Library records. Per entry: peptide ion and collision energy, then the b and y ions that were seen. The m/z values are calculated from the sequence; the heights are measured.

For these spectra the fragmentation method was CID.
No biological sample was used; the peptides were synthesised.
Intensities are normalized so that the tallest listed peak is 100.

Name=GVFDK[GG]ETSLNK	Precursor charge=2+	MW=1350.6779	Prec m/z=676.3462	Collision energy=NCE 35
598.301 (100%) y9++
461.272 (22%) y4
562.320 (17%) y5
691.362 (16%) y6
891.421 (13%) b7
1048.527 (13%) y8
933.500 (12%) y7
1091.537 (10%) b9
661.330 (9%) b5
1205.580 (9%) b10
790.373 (8%) b6
261.156 (7%) y2
374.240 (7%) y3
467.254 (7%) y7++
524.767 (7%) y8++
647.836 (7%) y10++
1195.595 (6%) y9
978.453 (5%) b8
304.166 (2%) b3
419.193 (2%) b4
$$$$

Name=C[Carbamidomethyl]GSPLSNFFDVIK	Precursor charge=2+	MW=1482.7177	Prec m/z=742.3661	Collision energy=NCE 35
1179.641 (100%) y10
590.324 (49%) y10++
969.504 (49%) y8
305.091 (31%) b3
633.840 (21%) y11++
882.472 (17%) y7
621.361 (12%) y5
515.228 (11%) b5
768.429 (11%) y6
1125.467 (11%) b10
1337.620 (9%) b12
474.292 (8%) y4
1224.535 (8%) b11
359.265 (7%) y3
1266.673 (7%) y11
260.197 (6%) y2
1082.588 (6%) y9
716.303 (5%) b7
218.059 (4%) b2
602.260 (4%) b6
863.372 (3%) b8
1010.440 (3%) b9
402.144 (1%) b4
1323.694 (1%) y12
$$$$

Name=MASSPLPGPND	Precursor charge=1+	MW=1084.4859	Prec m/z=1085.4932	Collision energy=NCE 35
499.215 (100%) y5
709.352 (23%) y7
796.384 (9%) y8
345.140 (6%) y3
952.456 (6%) b10
883.416 (5%) y9
741.360 (4%) b8
402.162 (3%) y4
612.299 (2%) y6
$$$$

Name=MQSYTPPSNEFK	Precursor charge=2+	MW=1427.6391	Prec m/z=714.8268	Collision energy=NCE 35
818.404 (100%) y7
1169.547 (41%) y10
919.452 (28%) y8
611.249 (24%) b5
1082.515 (11%) y9
260.106 (10%) b2
347.138 (5%) b3
510.202 (4%) b4
649.307 (4%) y11++
1135.472 (3%) b10
1282.541 (3%) b11
294.181 (2%) y2
361.179 (2%) y6++
721.352 (2%) y6
585.277 (1%) y10++
624.299 (1%) y5
$$$$

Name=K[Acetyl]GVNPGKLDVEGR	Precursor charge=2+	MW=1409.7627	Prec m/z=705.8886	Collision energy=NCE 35
970.532 (100%) y9
688.362 (34%) y6
327.203 (28%) b3
460.251 (28%) y4
951.526 (28%) b9
441.246 (21%) b4
1084.575 (21%) y10
575.278 (16%) y5
1179.637 (13%) b11
542.791 (12%) y10++
873.479 (11%) y8
232.140 (10%) y2
485.769 (8%) y9++
592.325 (8%) y11++
228.134 (7%) b2
816.457 (7%) y7
620.836 (6%) y12++
836.499 (6%) b8
361.183 (5%) y3
1050.594 (5%) b10
595.320 (4%) b6
1183.643 (3%) y11
538.298 (2%) b5
723.415 (2%) b7
1236.658 (2%) b12
437.243 (1%) y8++
525.801 (1%) b10++
1240.664 (1%) y12
$$$$

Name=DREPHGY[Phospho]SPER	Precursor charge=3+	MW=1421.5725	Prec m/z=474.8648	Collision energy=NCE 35
511.708 (100%) y8++
401.178 (97%) b3
463.182 (46%) y7++
788.297 (45%) y6
304.162 (35%) y2
318.148 (22%) b5++
394.652 (22%) y6++
624.738 (22%) b10++
488.246 (14%) y4
635.290 (13%) b5
175.119 (10%) y1
498.231 (8%) b4
346.659 (7%) b6++
366.142 (7%) y5++
731.276 (7%) y5
272.135 (6%) b2
560.216 (4%) b9++
576.229 (3%) y9++
244.627 (2%) y4++
654.280 (2%) y10++
201.093 (1%) b3++
692.311 (1%) b6
$$$$

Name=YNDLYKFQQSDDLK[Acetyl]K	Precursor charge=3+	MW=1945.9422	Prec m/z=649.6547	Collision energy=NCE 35
835.425 (100%) y13++
721.370 (61%) y11++
777.912 (31%) y12++
892.447 (19%) y14++
639.838 (18%) y10++
747.388 (13%) y6
393.140 (12%) b3
278.114 (10%) b2
875.447 (7%) y7
506.225 (6%) b4
660.356 (5%) y5
545.329 (4%) y4
430.302 (3%) y3
600.788 (3%) b9++
669.288 (3%) b5
438.227 (2%) y7++
502.256 (2%) y8++
536.759 (2%) b8++
575.791 (2%) y9++
900.926 (2%) b14++
944.451 (2%) b7
1072.510 (2%) b8
701.817 (1%) b11++
759.331 (1%) b12++
$$$$

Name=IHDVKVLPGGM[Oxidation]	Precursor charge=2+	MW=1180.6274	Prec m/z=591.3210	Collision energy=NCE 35
805.493 (100%) b7
377.149 (99%) y4
534.779 (91%) y10++
931.492 (77%) y9
251.150 (39%) b2
490.233 (24%) y5
816.465 (16%) y8
366.177 (15%) b3
465.246 (14%) b4
692.409 (14%) b6
403.250 (13%) b7++
717.396 (11%) y7
466.250 (6%) y9++
508.798 (6%) b10++
1016.589 (6%) b10
223.075 (5%) y2
280.096 (4%) y3
451.777 (4%) b8++
902.546 (4%) b8
359.202 (3%) y7++
480.287 (3%) b9++
959.567 (2%) b9
346.708 (1%) b6++
408.736 (1%) y8++
$$$$

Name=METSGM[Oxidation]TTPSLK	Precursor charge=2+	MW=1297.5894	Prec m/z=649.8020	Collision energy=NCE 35
444.282 (100%) y4
1038.514 (88%) y10
519.760 (58%) y10++
1039.407 (44%) b10
937.466 (40%) y9
850.434 (34%) y8
855.322 (30%) b8
261.090 (27%) b2
545.329 (21%) y5
793.412 (15%) y7
362.138 (14%) b3
584.282 (12%) y11++
425.721 (9%) y8++
1152.491 (9%) b11
754.275 (7%) b7
1167.556 (5%) y11
449.170 (4%) b4
260.197 (3%) y2
347.229 (3%) y3
506.192 (3%) b5
469.237 (2%) y9++
$$$$

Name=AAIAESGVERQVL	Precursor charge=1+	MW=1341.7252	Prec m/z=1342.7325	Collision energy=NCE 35
887.495 (100%) y8
984.511 (43%) b10
1211.638 (29%) b12
515.330 (21%) y4
1112.569 (19%) b11
699.367 (6%) b8
800.462 (6%) y7
1200.658 (6%) y11
1087.574 (5%) y10
600.299 (4%) b7
1016.537 (4%) y9
828.410 (3%) b9
644.373 (2%) y5
1271.695 (2%) y12
$$$$

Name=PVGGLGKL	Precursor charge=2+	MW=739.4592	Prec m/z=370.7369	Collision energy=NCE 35
544.345 (100%) y6
197.128 (29%) b2
609.372 (12%) b7
643.414 (12%) y7
481.277 (8%) b6
305.190 (6%) b7++
424.255 (6%) b5
132.102 (4%) y1
254.150 (4%) b3
317.218 (4%) y3
487.324 (3%) y5
260.197 (2%) y2
311.171 (2%) b4
430.302 (1%) y4
$$$$

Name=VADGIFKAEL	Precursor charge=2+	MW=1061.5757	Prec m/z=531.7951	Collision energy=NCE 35
466.248 (100%) b9++
607.345 (91%) y5
456.245 (51%) b5
931.488 (49%) b9
892.477 (39%) y8
460.277 (17%) y4
802.446 (17%) b8
731.409 (13%) b7
777.451 (13%) y7
171.113 (11%) b2
286.140 (10%) b3
482.261 (9%) y9++
720.429 (8%) y6
401.727 (7%) b8++
603.314 (7%) b6
343.161 (6%) b4
446.742 (4%) y8++
963.515 (4%) y9
261.145 (3%) y2
332.182 (3%) y3
389.229 (3%) y7++
$$$$

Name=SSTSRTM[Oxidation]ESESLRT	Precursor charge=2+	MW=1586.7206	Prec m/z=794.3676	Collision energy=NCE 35
692.357 (100%) y6
734.838 (100%) b13++
476.283 (75%) y4
1112.452 (75%) b10
896.378 (50%) b8
$$$$